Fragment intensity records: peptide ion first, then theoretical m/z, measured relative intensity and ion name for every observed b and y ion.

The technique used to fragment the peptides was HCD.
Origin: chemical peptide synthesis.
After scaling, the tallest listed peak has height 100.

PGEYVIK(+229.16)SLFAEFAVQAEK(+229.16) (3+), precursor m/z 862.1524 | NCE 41
155.081	55	b2
284.124	100	b3
376.276	87	y1
447.187	57	b4
505.318	46	y2
508.803	5	b7^2
546.256	21	b5
552.319	6	b8^2
576.355	64	y3
608.861	2	b9^2
659.340	4	b6
682.395	2	b10^2
704.414	38	y4
803.482	25	y5
874.520	14	y6
1016.598	13	b7
1021.588	7	y7
1040.569	2	b17^2
1103.630	8	b8
1150.631	3	y8
1216.714	4	b9
1221.668	4	y9
1363.782	3	b10
1568.852	4	y12

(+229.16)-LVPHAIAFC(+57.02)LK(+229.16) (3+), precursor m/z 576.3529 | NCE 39
338.721	100	b4^2
343.254	5	b1
374.239	63	b5^2
376.276	19	y1
430.781	10	b6^2
442.323	41	b2
466.300	9	b7^2
489.360	12	y2
539.375	9	b3
649.390	11	y3
676.434	3	b4
747.471	2	b5
796.459	10	y4
867.496	11	y5
980.580	3	y6
1051.617	1	y7

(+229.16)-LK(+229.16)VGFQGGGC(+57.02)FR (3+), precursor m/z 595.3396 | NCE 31
175.119	46	y1
322.187	8	y2
343.254	23	b1
350.760	47	b2^2
400.294	57	b3^2
428.805	47	b4^2
482.218	2	y3
502.339	59	b5^2
539.240	4	y4
566.368	100	b6^2
594.879	50	b7^2
623.390	24	b8^2
651.900	46	b9^2
653.282	65	y6
700.512	3	b2
721.382	55	y11^2
731.916	75	b10^2
781.341	37	y7
799.581	2	b3
805.450	41	b11^2
856.602	3	b4
928.409	16	y8
985.431	48	y9
1003.670	6	b5
1084.499	20	y10

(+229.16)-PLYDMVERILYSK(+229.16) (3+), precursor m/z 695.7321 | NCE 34
376.276	20	y1
463.308	20	y2
504.824	20	y6^2
617.329	20	b8^2
626.371	20	y3
684.400	100	y9^2
718.397	40	b4
739.455	10	y4

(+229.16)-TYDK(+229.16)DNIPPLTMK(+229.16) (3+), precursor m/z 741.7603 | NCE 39
331.218	12	b1
376.276	37	y1
409.754	7	y5^2
458.280	33	y6^2
483.787	4	b4^2
494.281	4	b2
507.316	18	y2
541.300	64	b5^2
598.322	100	b6^2
608.364	41	y3
609.308	18	b3
654.864	24	b7^2
703.390	9	b8^2
721.448	14	y4
807.986	4	y10^2
808.458	3	b10^2
818.501	38	y5
915.553	51	y6
1028.638	2	y7
1081.593	6	b5
1195.636	12	b6
1308.720	3	b7

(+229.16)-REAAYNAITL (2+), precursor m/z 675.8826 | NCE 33
132.102	2	y1
233.150	25	y2
346.234	1	y3
386.271	1	b1
410.729	2	b5^2
467.751	29	b6^2
503.269	100	b7^2
515.314	1	b2
559.811	61	b8^2
586.351	1	b3
610.335	34	b9^2
657.388	2	b4
820.451	2	b5
934.494	7	b6
1005.531	21	b7
1118.616	12	b8

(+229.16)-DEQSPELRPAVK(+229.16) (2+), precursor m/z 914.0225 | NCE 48
345.197	100	b1
376.276	58	y1
474.240	67	b2
475.344	24	y2
546.381	9	y3
569.861	3	y8^2
602.298	56	b3
643.434	61	y4
689.330	39	b4
786.383	3	b5
912.619	10	y6
915.426	19	b6
1028.510	6	b7
1138.715	3	y8
1482.848	2	y11

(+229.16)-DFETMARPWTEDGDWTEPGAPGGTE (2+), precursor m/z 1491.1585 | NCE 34
148.060	2	y1
249.108	3	y2
306.130	2	y3
345.197	12	b1
363.151	2	y4
460.204	100	y5
492.266	4	b2
531.241	9	y6
621.308	6	b3
685.315	44	y8
722.356	4	b4
814.358	2	y9
853.396	3	b5
854.896	29	b12^2
883.406	2	b13^2
924.433	2	b6
940.920	32	b14^2
1033.959	5	b15^2
1080.535	6	b7
1084.483	10	b16^2
1149.005	27	b17^2
1197.531	3	b18^2
1226.042	17	b19^2
1261.560	14	b20^2
1464.714	2	b10
1708.784	8	b12
1880.832	3	b14

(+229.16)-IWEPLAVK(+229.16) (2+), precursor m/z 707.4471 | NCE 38
343.254	86	b1
376.276	54	y1
378.763	3	y5^2
475.344	29	y2
529.334	36	b2
546.381	30	y3
658.376	75	b3
659.465	5	y4
755.429	4	b4
756.518	100	y5
868.513	10	b5
885.561	16	y6
939.550	15	b6
1038.619	7	b7
1071.640	26	y7

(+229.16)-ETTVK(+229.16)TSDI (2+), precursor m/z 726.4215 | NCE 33
359.213	16	b1
460.260	5	b2
509.321	15	b5^2
559.845	10	b6^2
561.308	6	b3
603.361	11	b7^2
660.377	8	b4
660.874	100	b8^2
792.466	6	y5
891.535	3	y6
992.583	4	y7
1093.630	7	y8

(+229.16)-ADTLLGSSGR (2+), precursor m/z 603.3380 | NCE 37
175.119	100	y1
232.140	7	y2
301.207	37	b1
319.172	8	y3
406.204	5	y4
416.234	69	b2
463.226	20	y5
517.282	47	b3
576.310	22	y6
630.366	79	b4
689.394	16	y7
743.450	37	b5
790.442	92	y8
800.472	32	b6
887.504	19	b7
905.469	26	y9
974.536	6	b8

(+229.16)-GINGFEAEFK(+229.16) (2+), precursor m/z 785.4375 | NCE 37
287.192	98	b1
376.276	100	y1
400.276	61	b2
514.319	59	b3
523.344	100	y2
571.340	44	b4
652.387	39	y3
718.409	44	b5
723.424	62	y4
847.451	76	b6
852.466	31	y5
918.488	41	b7
999.535	13	y6
1047.531	58	b8
1056.556	27	y7
1170.599	29	y8
1194.599	18	b9
1283.683	7	y9